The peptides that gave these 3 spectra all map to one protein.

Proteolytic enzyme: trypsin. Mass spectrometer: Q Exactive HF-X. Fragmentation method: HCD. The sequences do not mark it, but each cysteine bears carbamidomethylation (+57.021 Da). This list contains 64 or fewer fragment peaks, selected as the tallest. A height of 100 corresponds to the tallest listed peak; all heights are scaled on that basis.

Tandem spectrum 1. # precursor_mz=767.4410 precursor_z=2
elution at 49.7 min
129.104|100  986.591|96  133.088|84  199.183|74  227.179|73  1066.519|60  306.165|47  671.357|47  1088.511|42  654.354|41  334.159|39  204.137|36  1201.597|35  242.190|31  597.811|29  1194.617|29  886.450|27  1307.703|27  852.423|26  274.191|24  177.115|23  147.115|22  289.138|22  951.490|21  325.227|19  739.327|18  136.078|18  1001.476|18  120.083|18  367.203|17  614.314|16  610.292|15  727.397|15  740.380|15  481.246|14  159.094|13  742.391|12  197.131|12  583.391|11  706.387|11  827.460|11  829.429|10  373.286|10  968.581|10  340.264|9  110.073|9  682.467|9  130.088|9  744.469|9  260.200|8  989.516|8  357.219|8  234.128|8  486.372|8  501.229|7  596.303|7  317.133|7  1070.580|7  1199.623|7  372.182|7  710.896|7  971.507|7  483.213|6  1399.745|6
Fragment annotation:
ion	m/z
y1 +K	147.115
y2 +G	204.137
y3 +Y	367.203
y4 +N	481.246
y5 +E	610.292
y7 +LE	852.423
y8 +V	951.490
y9 +D	1066.519
y10 +K	1194.617
y10^2	597.811
y11 +L	1307.703
y11^2	654.354
y12^2 +I	710.896
b2 +LI	227.179
b3 +L	340.264
b5 +KD	583.391
y1-18	129.104
y1-17	130.088
a2	199.183
internal-LKD	357.219
internal-LEE	372.182
Imm-Y	136.078
Likeliest peptide: LILKDVLEENYGK
Conf.: high

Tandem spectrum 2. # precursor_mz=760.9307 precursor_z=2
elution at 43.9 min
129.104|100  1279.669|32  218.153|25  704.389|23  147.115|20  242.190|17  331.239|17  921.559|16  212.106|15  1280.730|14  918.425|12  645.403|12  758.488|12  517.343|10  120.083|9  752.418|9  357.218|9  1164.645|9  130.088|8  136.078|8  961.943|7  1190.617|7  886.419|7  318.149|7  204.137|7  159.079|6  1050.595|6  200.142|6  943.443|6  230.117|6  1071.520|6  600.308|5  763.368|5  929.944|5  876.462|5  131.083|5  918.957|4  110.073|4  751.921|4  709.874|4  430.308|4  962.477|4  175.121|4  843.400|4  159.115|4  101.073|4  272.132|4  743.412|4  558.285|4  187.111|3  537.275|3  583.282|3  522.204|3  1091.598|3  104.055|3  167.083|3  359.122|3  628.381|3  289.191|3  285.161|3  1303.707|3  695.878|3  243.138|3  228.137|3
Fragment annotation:
ion	m/z
y1 +K	147.115
y2 +A	218.153
y3 +L	331.239
y4 +V	430.308
y5 +S	517.343
y6 +Q	645.403
y7 +I	758.488
y8 +Y	921.559
y9 +E	1050.595
y10 +N	1164.645
y11 +D	1279.669
y12^2 +K	704.389
b2 +LK	242.190
b3 +D	357.218
b5 +NE	600.308
b6 +Y	763.368
b7 +I	876.462
b10 +QSV	1190.617
b11 +L	1303.707
y1-18	129.104
y1-17	130.088
y2-18	200.142
y6-17	628.381
y12-17^2	695.878
b5-17	583.282
b9-18^2	537.275
precursor-18^2	751.921
precursor-17^2	752.418
internal-SV-28	159.115
internal-SV	187.111
internal-DNE	359.122
Imm-Q	101.073
Imm-Y	136.078
Likeliest peptide: LKDNEYIQSVLAK
Conf.: high
Probable co-eluting peptide: ASAM[Oxidation]SPYMNDKEVFDEYAAK, charge 3, m/z 761.68; its peaks: b2 159.079, b3 230.117, y3 289.191, y7 843.400, y9 1071.520

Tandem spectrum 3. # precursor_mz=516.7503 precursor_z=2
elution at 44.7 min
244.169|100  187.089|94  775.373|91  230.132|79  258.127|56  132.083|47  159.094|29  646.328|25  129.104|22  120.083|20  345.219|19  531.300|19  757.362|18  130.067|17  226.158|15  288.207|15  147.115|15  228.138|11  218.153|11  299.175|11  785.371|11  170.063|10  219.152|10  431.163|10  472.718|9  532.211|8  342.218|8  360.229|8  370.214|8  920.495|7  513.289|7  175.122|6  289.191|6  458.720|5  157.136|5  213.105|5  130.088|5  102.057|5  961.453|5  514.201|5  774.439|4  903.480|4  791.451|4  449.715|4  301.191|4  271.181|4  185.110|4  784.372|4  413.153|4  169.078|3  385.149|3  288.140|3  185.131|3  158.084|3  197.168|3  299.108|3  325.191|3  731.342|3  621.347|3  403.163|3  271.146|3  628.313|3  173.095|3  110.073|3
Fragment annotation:
ion	m/z
y1 +K	147.115
y2 +P	244.169
y3 +T	345.219
y4 +W	531.300
y5 +D	646.328
y6 +E	775.373
y7 +W	961.453
b2 +AW	258.127
y1-18	129.104
y1-17	130.088
y2-18	226.158
y4-18	513.289
y5-18	628.313
y6-18	757.362
y7-17^2	472.718
a2	230.132
internal-WT	288.140
internal-WED-18	413.153
internal-WED	431.163
internal-EDWT	532.211
Imm-E	102.057
Imm-W	159.094
Likeliest peptide: AWEDWTPK
Conf.: high

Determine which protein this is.
Foldase protein PrsA (prsA, A0AAW8RA13, Carnobacterium divergens).

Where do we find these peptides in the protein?
LILKDVLEENYGK (54-66), AWEDWTPK (130-137), LKDNEYIQSVLAK (250-262).

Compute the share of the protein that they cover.
The peptides include 34 of the 307 residues of the protein (11%).